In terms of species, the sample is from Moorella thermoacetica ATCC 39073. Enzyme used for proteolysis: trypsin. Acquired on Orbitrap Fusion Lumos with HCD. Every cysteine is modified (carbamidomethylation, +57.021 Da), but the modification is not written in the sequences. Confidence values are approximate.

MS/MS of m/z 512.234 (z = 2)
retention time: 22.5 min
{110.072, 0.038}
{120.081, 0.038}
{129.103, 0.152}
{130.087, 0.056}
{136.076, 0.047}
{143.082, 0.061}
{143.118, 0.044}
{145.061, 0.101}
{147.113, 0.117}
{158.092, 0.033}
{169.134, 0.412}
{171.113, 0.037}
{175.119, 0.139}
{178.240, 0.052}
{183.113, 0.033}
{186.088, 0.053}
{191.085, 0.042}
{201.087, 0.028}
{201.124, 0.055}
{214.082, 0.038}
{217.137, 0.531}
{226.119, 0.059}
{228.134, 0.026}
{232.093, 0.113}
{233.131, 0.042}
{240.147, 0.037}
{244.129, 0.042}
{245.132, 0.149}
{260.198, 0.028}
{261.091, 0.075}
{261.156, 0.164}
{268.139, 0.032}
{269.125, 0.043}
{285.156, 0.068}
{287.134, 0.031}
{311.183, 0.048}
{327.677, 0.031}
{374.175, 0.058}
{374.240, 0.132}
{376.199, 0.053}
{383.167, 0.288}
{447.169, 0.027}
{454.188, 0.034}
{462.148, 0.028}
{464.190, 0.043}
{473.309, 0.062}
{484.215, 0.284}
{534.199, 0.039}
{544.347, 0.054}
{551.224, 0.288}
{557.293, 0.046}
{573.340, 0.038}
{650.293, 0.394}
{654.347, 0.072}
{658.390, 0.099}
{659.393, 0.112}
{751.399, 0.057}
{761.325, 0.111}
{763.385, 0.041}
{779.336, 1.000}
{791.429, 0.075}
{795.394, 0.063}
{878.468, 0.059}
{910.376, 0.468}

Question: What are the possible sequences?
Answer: IMEVSCER (prob. 99%)

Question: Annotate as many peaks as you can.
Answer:
* 175.119 = y1
* 464.190 = y3
* 551.224 = y4
* 650.293 = y5
* 779.336 = y6
* 910.376 = y7
* 245.132 = b2
* 374.175 = b3
* 158.092 = y1-NH3
* 287.134 = y2-NH3
* 447.169 = y3-NH3
* 534.199 = y4-NH3
* 761.325 = y6-H2O
* 217.137 = a2
* 261.091 = int ME
Further peaks fit a co-eluting peptide: SGSMNAVLNK [z=2] - b2 145.061, y1 147.113, b3 232.093, y2 261.156, y3 374.240, y4 473.309, y5 544.347, y6 658.390